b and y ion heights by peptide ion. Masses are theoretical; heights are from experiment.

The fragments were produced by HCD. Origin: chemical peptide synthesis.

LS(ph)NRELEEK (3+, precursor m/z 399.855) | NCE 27
147.1128 (rel. int. 0.94)(y1) 276.1554 (rel. int. 1.00)(y2) 281.0897 (rel. int. 0.08)(b2)
340.6418 (rel. int. 0.07)(b5 2+) 402.2165 (rel. int. 0.05)(y6 2+) 405.1980 (rel. int. 0.20)(y3)
459.2380 (rel. int. 0.73)(y7 2+) 518.2820 (rel. int. 0.22)(y4) 542.7372 (rel. int. 0.31)(y8 2+)
647.3246 (rel. int. 0.12)(y5) 680.2763 (rel. int. 0.07)(b5)

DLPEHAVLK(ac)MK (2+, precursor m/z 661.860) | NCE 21
147.1128 (rel. int. 0.01)(y1) 229.1183 (rel. int. 0.03)(b2) 278.1533 (rel. int. 0.03)(y2)
434.7573 (rel. int. 0.03)(y7 2+) 448.2588 (rel. int. 0.03)(y3) 523.2875 (rel. int. 0.02)(b9 2+)
547.8050 (rel. int. 1.00)(y9 2+) 561.3429 (rel. int. 0.03)(y4) 592.2725 (rel. int. 0.03)(b5)
604.3470 (rel. int. 0.28)(y10 2+) 660.4113 (rel. int. 0.04)(y5) 663.3097 (rel. int. 0.03)(b6)
731.4484 (rel. int. 0.05)(y6) 762.3781 (rel. int. 0.02)(b7) 868.5073 (rel. int. 0.04)(y7)
875.4622 (rel. int. 0.02)(b8) 997.5499 (rel. int. 0.01)(y8) 1045.5676 (rel. int. 0.03)(b9)
1094.6027 (rel. int. 0.06)(y9) 1176.6082 (rel. int. 0.02)(b10)

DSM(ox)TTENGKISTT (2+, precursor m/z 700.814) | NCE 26
120.0655 (rel. int. 0.30)(y1) 203.0663 (rel. int. 0.10)(b2) 221.1132 (rel. int. 0.99)(y2)
308.1452 (rel. int. 0.42)(y3) 350.1017 (rel. int. 0.76)(b3) 421.2293 (rel. int. 0.17)(y4)
451.1493 (rel. int. 0.57)(b4) 490.7031 (rel. int. 0.09)(b9 2+) 547.2451 (rel. int. 0.15)(b10 2+)
549.3243 (rel. int. 0.14)(y5) 552.1970 (rel. int. 0.19)(b5) 599.7846 (rel. int. 0.38)(y11 2+)
606.3457 (rel. int. 0.60)(y6) 641.2850 (rel. int. 0.21)(b12 2+) 681.2396 (rel. int. 0.17)(b6)
720.3887 (rel. int. 0.86)(y7) 795.2825 (rel. int. 0.12)(b7) 849.4312 (rel. int. 0.97)(y8)
852.3040 (rel. int. 0.13)(b8) 950.4789 (rel. int. 1.00)(y9) 980.3989 (rel. int. 0.31)(b9)
1051.5266 (rel. int. 0.92)(y10) 1093.4830 (rel. int. 0.90)(b10) 1180.5150 (rel. int. 0.50)(b11)
1198.5620 (rel. int. 0.05)(y11) 1281.5627 (rel. int. 0.09)(b12)

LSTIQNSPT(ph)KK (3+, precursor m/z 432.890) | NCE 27
147.1128 (rel. int. 0.90)(y1) 201.1234 (rel. int. 1.00)(b2) 275.2078 (rel. int. 0.29)(y2)
302.1711 (rel. int. 0.16)(b3) 498.2497 (rel. int. 0.39)(y8 2+) 548.7736 (rel. int. 0.70)(y9 2+)
553.2745 (rel. int. 0.21)(y4) 575.7788 (rel. int. 0.16)(b10 2+) 592.2896 (rel. int. 0.77)(y10 2+)
657.3566 (rel. int. 0.25)(b6) 754.3495 (rel. int. 0.44)(y6) 882.4081 (rel. int. 0.17)(y7)
995.4921 (rel. int. 0.15)(y8)

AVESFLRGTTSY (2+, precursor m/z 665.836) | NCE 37
171.1128 (rel. int. 0.76)(b2) 182.0812 (rel. int. 0.56)(y1) 269.1132 (rel. int. 0.33)(y2)
300.1554 (rel. int. 0.08)(b3) 370.1609 (rel. int. 0.02)(y3) 387.1874 (rel. int. 0.06)(b4)
684.3311 (rel. int. 0.26)(y6) 797.4152 (rel. int. 0.41)(y7) 803.4410 (rel. int. 0.10)(b7)
860.4625 (rel. int. 0.03)(b8) 944.4836 (rel. int. 0.38)(y8) 1031.5156 (rel. int. 0.92)(y9)
1062.5579 (rel. int. 0.05)(b10) 1149.5898 (rel. int. 0.04)(b11) 1160.5582 (rel. int. 1.00)(y10)
1259.6266 (rel. int. 0.02)(y11)

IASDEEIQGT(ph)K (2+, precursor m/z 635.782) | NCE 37
147.1128 (rel. int. 0.27)(y1) 185.1284 (rel. int. 1.00)(b2) 272.1605 (rel. int. 0.10)(b3)
385.1483 (rel. int. 0.15)(y3) 387.1874 (rel. int. 0.06)(b4) 513.2068 (rel. int. 0.12)(y4)
626.2909 (rel. int. 0.35)(y5) 645.2726 (rel. int. 0.12)(b6) 755.3335 (rel. int. 0.12)(y6)
884.3761 (rel. int. 0.16)(y7) 886.4153 (rel. int. 0.10)(b8) 999.4031 (rel. int. 0.16)(y8)
1086.4351 (rel. int. 0.39)(y9) 1157.4722 (rel. int. 0.25)(y10)

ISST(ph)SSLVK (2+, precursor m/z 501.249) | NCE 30
147.1128 (rel. int. 0.18)(y1) 201.1234 (rel. int. 0.34)(b2) 246.1812 (rel. int. 0.07)(y2)
359.2653 (rel. int. 0.04)(y3) 401.1913 (rel. int. 0.02)(y7 2+) 444.7073 (rel. int. 0.10)(y8 2+)
446.2973 (rel. int. 0.07)(y4) 533.3293 (rel. int. 0.19)(y5) 714.3433 (rel. int. 0.04)(y6)
801.3754 (rel. int. 0.31)(y7) 888.4074 (rel. int. 1.00)(y8)

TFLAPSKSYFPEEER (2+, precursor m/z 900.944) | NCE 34
175.1190 (rel. int. 0.15)(y1) 249.1234 (rel. int. 1.00)(b2) 304.1616 (rel. int. 0.17)(y2)
362.2074 (rel. int. 0.39)(b3) 433.2041 (rel. int. 0.05)(y3) 592.7828 (rel. int. 0.08)(y9 2+)
636.2988 (rel. int. 0.03)(y10 2+) 659.2995 (rel. int. 0.33)(y5) 684.8251 (rel. int. 0.13)(y11 2+)
720.3437 (rel. int. 0.08)(y12 2+) 806.3679 (rel. int. 0.21)(y6) 969.4312 (rel. int. 0.20)(y7)
1056.4633 (rel. int. 0.39)(y8) 1184.5582 (rel. int. 0.10)(y9) 1271.5902 (rel. int. 0.17)(y10)
1368.6431 (rel. int. 0.85)(y11) 1439.6802 (rel. int. 0.16)(y12) 1552.7642 (rel. int. 0.07)(y13)

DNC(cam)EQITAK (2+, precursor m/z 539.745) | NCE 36
147.1128 (rel. int. 0.55)(y1) 218.1499 (rel. int. 0.46)(y2) 230.0771 (rel. int. 0.36)(b2)
319.1976 (rel. int. 1.00)(y3) 390.1078 (rel. int. 0.09)(b3) 425.2104 (rel. int. 0.11)(y7 2+)
432.2816 (rel. int. 0.39)(y4) 560.3402 (rel. int. 0.36)(y5) 689.3828 (rel. int. 0.50)(y6)
849.4135 (rel. int. 0.38)(y7) 932.3778 (rel. int. 0.02)(b8)